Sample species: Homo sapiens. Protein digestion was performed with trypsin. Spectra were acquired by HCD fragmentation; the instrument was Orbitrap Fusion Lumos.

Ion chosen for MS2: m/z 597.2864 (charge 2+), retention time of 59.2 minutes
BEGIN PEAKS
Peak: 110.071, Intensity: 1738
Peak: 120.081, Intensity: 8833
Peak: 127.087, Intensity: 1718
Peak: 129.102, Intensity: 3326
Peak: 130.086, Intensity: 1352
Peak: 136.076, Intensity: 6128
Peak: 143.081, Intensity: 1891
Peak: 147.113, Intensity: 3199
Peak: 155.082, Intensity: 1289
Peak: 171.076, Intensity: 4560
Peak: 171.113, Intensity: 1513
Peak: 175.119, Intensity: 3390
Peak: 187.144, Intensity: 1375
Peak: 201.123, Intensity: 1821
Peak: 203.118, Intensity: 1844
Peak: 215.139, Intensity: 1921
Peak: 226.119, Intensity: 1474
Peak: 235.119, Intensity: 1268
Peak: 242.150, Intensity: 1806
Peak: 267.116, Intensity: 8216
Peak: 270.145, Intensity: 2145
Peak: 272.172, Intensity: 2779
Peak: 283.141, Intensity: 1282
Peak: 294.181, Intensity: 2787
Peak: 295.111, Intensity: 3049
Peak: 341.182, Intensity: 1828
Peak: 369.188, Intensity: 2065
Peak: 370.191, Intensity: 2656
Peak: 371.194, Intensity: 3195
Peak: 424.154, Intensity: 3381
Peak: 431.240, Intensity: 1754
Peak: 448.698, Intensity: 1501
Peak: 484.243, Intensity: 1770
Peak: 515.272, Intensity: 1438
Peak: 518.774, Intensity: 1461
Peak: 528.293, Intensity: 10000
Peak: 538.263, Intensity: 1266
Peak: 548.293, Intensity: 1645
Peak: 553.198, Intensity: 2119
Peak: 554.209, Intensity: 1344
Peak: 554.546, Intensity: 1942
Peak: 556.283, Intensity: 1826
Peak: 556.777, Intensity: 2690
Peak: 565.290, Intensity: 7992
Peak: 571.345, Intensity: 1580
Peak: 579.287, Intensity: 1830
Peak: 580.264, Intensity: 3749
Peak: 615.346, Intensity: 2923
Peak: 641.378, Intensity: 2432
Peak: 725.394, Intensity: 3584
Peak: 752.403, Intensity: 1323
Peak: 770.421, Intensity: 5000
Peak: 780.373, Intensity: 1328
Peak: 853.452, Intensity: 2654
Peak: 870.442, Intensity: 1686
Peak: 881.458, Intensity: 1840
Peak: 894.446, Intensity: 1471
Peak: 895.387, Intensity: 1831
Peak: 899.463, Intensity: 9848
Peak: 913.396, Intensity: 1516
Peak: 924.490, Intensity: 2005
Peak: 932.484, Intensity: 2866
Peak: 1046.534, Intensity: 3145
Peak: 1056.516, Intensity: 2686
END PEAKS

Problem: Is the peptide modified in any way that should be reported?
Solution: Yes (oxidation on M1).

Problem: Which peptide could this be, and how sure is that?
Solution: M(ox)FEELPHFK [0.99]

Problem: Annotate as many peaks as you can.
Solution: Imm-H (110.071) | Imm-F (120.081) | y_1-H2O+ (129.102) | y_1-NH3+ (130.086) | y_1+ (147.113) | a_2+ (267.116) | y_2+ (294.181) | b_2+ (295.111) | b_3+ (424.154) | y_3+ (431.240) | y_4+ (528.293) | b_4+ (553.198) | p-CH4SO++ (565.290) | y_5+ (641.378) | y_6-H2O+ (752.403) | y_6+ (770.421) | y_7-H2O+ (881.458) | y_7+ (899.463) | y_8+ (1046.534)